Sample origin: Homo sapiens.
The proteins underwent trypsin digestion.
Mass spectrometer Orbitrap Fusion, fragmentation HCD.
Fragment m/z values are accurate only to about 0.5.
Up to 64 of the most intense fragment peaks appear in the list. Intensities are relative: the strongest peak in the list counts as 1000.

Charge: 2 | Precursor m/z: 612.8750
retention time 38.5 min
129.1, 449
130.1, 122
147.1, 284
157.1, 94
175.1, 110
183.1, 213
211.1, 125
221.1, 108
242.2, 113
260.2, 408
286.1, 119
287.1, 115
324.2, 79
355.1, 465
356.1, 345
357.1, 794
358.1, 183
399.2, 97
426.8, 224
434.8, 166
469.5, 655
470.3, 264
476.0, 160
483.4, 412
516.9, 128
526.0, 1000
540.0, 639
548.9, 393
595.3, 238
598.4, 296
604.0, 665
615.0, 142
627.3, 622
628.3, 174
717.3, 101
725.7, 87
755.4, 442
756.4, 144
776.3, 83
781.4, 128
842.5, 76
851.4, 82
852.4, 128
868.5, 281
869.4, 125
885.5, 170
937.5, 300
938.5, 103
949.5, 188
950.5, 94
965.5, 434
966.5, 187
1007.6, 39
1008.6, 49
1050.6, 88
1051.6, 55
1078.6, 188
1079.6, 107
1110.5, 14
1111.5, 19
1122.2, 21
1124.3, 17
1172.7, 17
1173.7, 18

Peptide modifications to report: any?
Negative.

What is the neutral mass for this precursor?
In daltons, 1223.735, from (m/z − 1.00728) × 2.

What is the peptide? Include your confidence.
  QINLQKQPKK [95%]

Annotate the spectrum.
m/z 147.1: y1
m/z 548.9: y9^2
m/z 242.2: b2
m/z 469.5: b4
m/z 1078.6: b9
m/z 540.0: b9^2
m/z 129.1: y1-H2O
m/z 604.0: precursor-H2O^2
m/z 470.3: b4 13C
m/z 1079.6: b9 13C

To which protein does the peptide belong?
Serine/threonine-protein kinase PAK 2 (PAK2, Q13177), residues 279 to 288.

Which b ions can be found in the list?
b2, b4 and b9.